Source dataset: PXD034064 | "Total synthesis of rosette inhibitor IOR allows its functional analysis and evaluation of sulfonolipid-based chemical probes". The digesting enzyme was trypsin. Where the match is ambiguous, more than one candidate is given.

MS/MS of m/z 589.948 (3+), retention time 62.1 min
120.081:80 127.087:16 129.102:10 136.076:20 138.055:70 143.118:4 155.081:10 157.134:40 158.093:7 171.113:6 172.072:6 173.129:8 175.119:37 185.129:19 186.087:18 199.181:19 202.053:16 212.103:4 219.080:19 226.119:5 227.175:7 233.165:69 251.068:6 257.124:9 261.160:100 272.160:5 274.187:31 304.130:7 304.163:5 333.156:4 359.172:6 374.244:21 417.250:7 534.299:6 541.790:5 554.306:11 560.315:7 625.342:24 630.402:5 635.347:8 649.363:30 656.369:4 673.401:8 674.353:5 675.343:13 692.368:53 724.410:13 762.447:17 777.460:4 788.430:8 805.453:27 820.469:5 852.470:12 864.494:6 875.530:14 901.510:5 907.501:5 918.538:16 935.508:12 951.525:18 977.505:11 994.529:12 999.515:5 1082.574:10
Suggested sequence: AM[Oxidation]ANAFFM[Oxidation]QVAHLER, confident, 99%
Modified residues: oxidation on M2 and oxidation on M8
Chemical formula: C77H118N22O22S2
Backbone bonds with an ion: 9 of 14
Organism: Salpingoeca rosetta
Measured neutral mass: 1766.822 Da
Residues the ladder does not order: A1-M2, A3-F7
Ion assignments: 175.12 [y1+], 304.16 [y2+], 417.25 [y3+], 554.31 [y4+], 625.34 [y5+], 724.41 [y6+], 852.47 [y7+], 999.52 [y8+], 219.08 [b2+], 158.09 [y1-NH3+], 935.51 [y8-CH4SO+], 1082.57 [y9-CH4SO+], 155.08 [b2-CH4SO+], 226.12 [b3-CH4SO+], 257.12 [ANA internal], 333.16 [NAF internal], 120.08 [Imm-F]